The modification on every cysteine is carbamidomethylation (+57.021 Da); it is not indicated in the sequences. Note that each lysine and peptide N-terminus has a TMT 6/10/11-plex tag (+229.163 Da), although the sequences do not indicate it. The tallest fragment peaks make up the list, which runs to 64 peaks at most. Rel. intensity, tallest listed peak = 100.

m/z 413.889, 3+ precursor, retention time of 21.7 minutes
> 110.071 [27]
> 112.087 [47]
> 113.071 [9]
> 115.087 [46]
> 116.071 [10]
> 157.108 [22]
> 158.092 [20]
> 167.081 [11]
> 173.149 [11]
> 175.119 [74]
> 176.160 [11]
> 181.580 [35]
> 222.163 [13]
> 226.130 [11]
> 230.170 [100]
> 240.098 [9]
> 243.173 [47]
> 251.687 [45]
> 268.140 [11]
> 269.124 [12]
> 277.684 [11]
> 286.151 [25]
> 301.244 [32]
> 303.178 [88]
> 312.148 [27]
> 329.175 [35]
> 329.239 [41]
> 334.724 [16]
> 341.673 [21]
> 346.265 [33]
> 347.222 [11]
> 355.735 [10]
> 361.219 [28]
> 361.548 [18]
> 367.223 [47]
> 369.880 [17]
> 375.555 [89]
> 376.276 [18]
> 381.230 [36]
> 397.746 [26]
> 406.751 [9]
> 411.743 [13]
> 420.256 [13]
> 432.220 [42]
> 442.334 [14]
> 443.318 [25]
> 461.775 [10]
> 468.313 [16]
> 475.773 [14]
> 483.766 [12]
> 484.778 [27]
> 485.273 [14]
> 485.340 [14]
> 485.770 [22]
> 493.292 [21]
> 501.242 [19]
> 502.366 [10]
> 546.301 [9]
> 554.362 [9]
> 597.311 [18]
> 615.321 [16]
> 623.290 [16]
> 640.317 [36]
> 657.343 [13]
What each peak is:
y1 +R 175.119
y2 +Q 303.178
y3 +E 432.220
b1 +V 329.239
b2 +R 485.340
b2 2+ 243.173
y1-H2O 157.108
y1-NH3 158.092
y2-NH3 286.151
y5-H3PO4 657.343
y5-H3PO4 2+ 329.175
b2-NH3 468.313
b3-H3PO4 554.362
b3-H3PO4 2+ 277.684
b4-H3PO4 2+ 355.735
b5-H3PO4 2+ 420.256
a1 301.244
precursor-H3PO4 3+ 381.230
Imm-R-NH3 112.087
whole tag 230.170
Suggested sequence: VRS[Phospho]REQR
How sure: 99%
Molecular formula: C44[13C]4H88N18[15N]O17P | Calculated monoisotopic mass: 1238.6448 Da | Share of listed intensity explained: 43% | Protein: 40S ribosomal protein S26 (PF3D7_0217800, O96258) | Taxon: Plasmodium falciparum | Measured neutral mass: 1238.645 Da | Order not fixed by the main ion series: S3-R4

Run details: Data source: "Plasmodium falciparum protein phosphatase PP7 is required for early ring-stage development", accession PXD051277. Sample species: Plasmodium falciparum 3D7. Sample conditions: strain: 3D7 DiCre PP7-HA:loxP; material: schizonts (saponin-lysed parasite pellet); medium: RPMI 1640 with Albumax II in human erythrocytes; extract: SMOAC phosphopeptide enrichment, basic reversed-phase fractionation; tmt channels: vehicle (DMSO) vs rapamycin-induced PP7 disruption, 5 each; fraction: fraction 4. For digestion, trypsin was used. The fragmentation method was HCD, and the measurements were made on Orbitrap Eclipse.